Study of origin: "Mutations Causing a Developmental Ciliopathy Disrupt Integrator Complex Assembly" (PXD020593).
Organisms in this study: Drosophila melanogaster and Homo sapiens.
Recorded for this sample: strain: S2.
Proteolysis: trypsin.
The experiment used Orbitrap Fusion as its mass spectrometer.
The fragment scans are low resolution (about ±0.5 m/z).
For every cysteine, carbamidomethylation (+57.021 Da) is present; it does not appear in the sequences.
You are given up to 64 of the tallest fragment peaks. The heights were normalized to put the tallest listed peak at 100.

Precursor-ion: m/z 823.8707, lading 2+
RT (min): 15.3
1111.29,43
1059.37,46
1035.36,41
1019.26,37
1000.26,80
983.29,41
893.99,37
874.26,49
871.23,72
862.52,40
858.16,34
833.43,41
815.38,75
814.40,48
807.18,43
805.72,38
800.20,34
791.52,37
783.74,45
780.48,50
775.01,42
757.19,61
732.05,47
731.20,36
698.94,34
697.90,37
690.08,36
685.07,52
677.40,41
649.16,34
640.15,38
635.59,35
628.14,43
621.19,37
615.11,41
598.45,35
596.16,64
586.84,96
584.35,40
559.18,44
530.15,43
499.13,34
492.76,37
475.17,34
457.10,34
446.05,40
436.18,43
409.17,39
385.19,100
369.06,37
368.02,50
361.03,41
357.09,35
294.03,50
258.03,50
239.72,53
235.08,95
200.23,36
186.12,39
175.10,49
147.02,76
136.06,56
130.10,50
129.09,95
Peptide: SEEEHSDNMLNTIK (prob. 99%)
Modified residues: none | Error: +0.9 ppm | Intensity explained: 16% | Order not fixed by the main ion series: E2-H5, S6-D7, N8-M9, L10-I13
Peak identities: y_1-H2O (129.09); y_1 (147.02); b_4 or y_4 (475.17); y_10++ or b_10++ (586.84); y_13++ (780.48); y_7 (833.43); y_9 (1035.36); b_9 (1059.37)